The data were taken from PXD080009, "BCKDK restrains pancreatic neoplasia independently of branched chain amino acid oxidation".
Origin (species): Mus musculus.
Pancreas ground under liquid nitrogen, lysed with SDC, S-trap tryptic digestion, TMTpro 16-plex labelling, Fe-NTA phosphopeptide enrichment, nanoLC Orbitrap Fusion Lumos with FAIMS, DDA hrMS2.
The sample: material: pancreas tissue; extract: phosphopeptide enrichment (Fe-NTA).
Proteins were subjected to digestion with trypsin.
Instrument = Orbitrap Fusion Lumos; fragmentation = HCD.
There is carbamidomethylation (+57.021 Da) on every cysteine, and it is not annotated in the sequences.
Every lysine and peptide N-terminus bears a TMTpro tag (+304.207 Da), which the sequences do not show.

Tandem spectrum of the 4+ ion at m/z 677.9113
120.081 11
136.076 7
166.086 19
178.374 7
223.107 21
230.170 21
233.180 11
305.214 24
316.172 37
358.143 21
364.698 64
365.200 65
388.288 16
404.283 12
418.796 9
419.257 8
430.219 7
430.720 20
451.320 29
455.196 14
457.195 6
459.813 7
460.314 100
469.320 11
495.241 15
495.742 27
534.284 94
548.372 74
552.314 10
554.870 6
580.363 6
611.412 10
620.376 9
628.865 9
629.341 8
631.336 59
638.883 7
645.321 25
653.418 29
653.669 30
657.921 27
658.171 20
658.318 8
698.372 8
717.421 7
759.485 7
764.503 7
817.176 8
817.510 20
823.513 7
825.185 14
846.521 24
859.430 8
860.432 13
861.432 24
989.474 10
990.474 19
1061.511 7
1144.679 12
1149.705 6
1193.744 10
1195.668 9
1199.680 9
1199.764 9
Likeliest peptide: VKT(+79.97)PEMIIQKPK
Confidence in the match: 0.99
Modified residues: phosphorylation on T3 | Molecular formula: C96[13C]28H215N20[15N]8O32PS | Theoretical neutral mass: 2707.6218 Da | Precursor error: -2.1 ppm | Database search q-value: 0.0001 | From protein: AHNAK nucleoprotein (Ahnak, E9Q616) | Organism: Mus musculus | Observed mass: 2707.616 Da
Fragment ions:
m/z 460.314: b3-H3PO4^2
m/z 548.372: y2
m/z 653.669: prec-H3PO4^4 isotope
m/z 451.320: y1
m/z 653.418: prec-H3PO4^4
m/z 846.521: y9^2
m/z 305.214: whole tag
m/z 358.143: int(PEM)
m/z 404.283: b1
m/z 611.412: y5^2
m/z 418.796: b2^2
m/z 638.883: b6-H3PO4^2
m/z 554.870: y4^2